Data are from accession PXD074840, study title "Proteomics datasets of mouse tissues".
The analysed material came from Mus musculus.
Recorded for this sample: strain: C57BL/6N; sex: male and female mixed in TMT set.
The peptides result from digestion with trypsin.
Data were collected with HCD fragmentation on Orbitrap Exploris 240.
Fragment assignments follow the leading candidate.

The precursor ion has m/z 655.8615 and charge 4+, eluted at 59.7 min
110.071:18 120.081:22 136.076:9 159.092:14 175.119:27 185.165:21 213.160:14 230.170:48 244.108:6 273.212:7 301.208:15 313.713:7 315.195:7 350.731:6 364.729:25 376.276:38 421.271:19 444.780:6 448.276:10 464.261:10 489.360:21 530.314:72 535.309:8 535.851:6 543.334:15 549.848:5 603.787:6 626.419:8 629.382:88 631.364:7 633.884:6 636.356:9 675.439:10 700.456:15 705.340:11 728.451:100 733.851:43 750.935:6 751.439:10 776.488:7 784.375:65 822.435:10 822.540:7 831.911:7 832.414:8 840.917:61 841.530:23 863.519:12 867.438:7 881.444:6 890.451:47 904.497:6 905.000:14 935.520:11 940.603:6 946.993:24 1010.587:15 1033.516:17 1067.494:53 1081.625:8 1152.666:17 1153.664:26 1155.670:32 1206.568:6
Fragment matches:
175.119,y_1 +R
1067.494,y_10
705.340,y_12(2+) +WR
733.851,y_13(2+) +G
784.375,y_14(2+) +T
840.917,y_15(2+) +L
890.451,y_16(2+) +V
946.993,y_17(2+) +I
530.314,b_3 +K(tmt)GD
629.382,b_4 +V
315.195,b_4(2+)
728.451,b_5 +V
364.729,b_5(2+)
841.530,b_6 +I
421.271,b_6(2+)
940.603,b_7 +V
1206.568,y_11-NH3
603.787,y_11-NH3(2+)
831.911,y_15-H2O(2+)
881.444,y_16-H2O(2+)
700.456,a_5
185.165,VI-CO internal
213.160,VI internal
244.108,GW internal
120.081,imm F
159.092,imm W
230.170,intact tag
832.414,y_15-H2O(2+) isotope
Proposed sequence: K(tmt)GDVVIVLTGWRPGSGFTNTMR
ID confidence: strong
Modifications: a TMT 6/10/11-plex tag on K1 | Error: +0.4 ppm | Explained intensity: 66% | Protein: Pyruvate kinase PKM (Pkm, P52480) | Order not fixed by the main ion series: K1-D3, W11-R12, P13-M21